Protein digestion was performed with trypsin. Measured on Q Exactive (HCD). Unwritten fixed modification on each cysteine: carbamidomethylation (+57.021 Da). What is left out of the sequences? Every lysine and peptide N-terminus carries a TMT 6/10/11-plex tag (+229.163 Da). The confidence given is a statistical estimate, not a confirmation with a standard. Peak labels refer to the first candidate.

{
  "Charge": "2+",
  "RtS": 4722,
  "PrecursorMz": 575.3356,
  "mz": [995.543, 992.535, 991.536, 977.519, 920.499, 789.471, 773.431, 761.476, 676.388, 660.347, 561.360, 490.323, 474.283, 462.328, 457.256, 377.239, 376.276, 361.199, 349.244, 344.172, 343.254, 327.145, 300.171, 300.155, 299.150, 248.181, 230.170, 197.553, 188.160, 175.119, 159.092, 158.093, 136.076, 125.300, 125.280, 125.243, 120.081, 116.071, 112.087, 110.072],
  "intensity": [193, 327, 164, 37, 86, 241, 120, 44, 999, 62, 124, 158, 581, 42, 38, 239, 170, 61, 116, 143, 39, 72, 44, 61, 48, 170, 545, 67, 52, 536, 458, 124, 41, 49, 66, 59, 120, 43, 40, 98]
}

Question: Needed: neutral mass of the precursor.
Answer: 1148.657 Da = 2 × (m/z − 1.00728).

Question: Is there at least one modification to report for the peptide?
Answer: None.

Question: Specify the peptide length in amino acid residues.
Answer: Peptide length = 7 residues.

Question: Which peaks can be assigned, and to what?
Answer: 175.119 y1 +R; 361.199 y2 +W; 474.283 y3 +L; 660.347 y5 +AD; 773.431 y6 +I; 377.239 b1 +F; 490.323 b2 +I; 561.360 b3 +A; 676.388 b4 +D; 789.471 b5 +L; 158.093 y1-NH3; 344.172 y2-NH3; 457.256 y3-NH3; 349.244 a1; 462.328 a2; 761.476 a5; 300.155 IAD internal; 300.171 LW internal; 112.087 R-NH3 immonium; 120.081 F immonium; 159.092 W immonium; 230.170 whole tag

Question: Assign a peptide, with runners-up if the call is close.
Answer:
1. FIADLWR, 99%

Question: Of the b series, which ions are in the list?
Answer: b1, b2, b3, b4 and b5.

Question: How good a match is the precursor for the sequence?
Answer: That is an error of +1.8 ppm, since the calculated m/z is 575.3345.

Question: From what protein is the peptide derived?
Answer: Myosin-9 (LOC115540203, A0A8C5BLE1), residues 612 to 618.